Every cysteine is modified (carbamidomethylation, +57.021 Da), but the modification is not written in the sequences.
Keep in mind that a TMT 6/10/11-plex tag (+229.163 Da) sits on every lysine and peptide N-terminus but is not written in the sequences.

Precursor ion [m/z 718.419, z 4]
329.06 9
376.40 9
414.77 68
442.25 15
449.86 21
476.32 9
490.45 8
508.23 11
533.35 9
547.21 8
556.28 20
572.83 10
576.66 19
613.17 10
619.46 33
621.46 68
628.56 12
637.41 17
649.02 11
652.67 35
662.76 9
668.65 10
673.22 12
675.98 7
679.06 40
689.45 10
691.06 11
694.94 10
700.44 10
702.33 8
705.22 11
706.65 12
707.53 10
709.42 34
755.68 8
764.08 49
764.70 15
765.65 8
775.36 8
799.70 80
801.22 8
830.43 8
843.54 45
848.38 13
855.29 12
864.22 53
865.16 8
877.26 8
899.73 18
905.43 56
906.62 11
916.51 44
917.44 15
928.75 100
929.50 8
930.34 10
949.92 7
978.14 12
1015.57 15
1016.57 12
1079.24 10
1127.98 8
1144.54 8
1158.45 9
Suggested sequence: VLNTGSDVEEAVADALKKPAR
P(correct): 99%
Chemical formula: C117[13C]12H219N30[15N]3O39; Calculated mass: 2869.6482 Da; Matched intensity: 56%; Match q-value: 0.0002; Taxon: Homo sapiens; Precursor neutral mass: 2869.647 Da; Order not fixed by the main ion series: T4-G5, V12-A13, A15-K17, P19-R21
Fragment assignments:
329.06 9 ?
376.40 9 ?
414.77 68 ?
442.25 15 b2
449.86 21 ?
476.32 9 ?
490.45 8 ?
508.23 11 ?
533.35 9 ?
547.21 8 ?
556.28 20 b3
572.83 10 ?
576.66 19 ?
613.17 10 ?
619.46 33 y13^3
621.46 68 y7^2
628.56 12 ?
637.41 17 b10^2
649.02 11 ?
652.67 35 y14^3
662.76 9 ?
668.65 10 ?
673.22 12 ?
675.98 7 ?
679.06 40 y8^2
689.45 10 ?
691.06 11 ?
694.94 10 ?
700.44 10 y4
702.33 8 ?
705.22 11 ?
706.65 12 ?
707.53 10 ?
709.42 34 ?
755.68 8 ?
764.08 49 y10^2
764.70 15 ?
765.65 8 ?
775.36 8 ?
799.70 80 y11^2
801.22 8 b6
830.43 8 ?
843.54 45 b18^3
848.38 13 y20^3
855.29 12 ?
864.22 53 y12^2
865.16 8 ?
877.26 8 ?
899.73 18 ?
905.43 56 ?
906.62 11 ?
916.51 44 b7
917.44 15 b7 M+1
928.75 100 y13^2
929.50 8 ?
930.34 10 ?
949.92 7 ?
978.14 12 y14^2
1015.57 15 b8
1016.57 12 b8 M+1
1079.24 10 y16^2
1127.98 8 ?
1144.54 8 b9
1158.45 9 y18^2

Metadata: Sample organism: Homo sapiens. The protease here was trypsin. The peptide ions were fragmented by CID; the mass spectrometer was Orbitrap Fusion Lumos. MS2 resolution: low (0.5 m/z tolerance).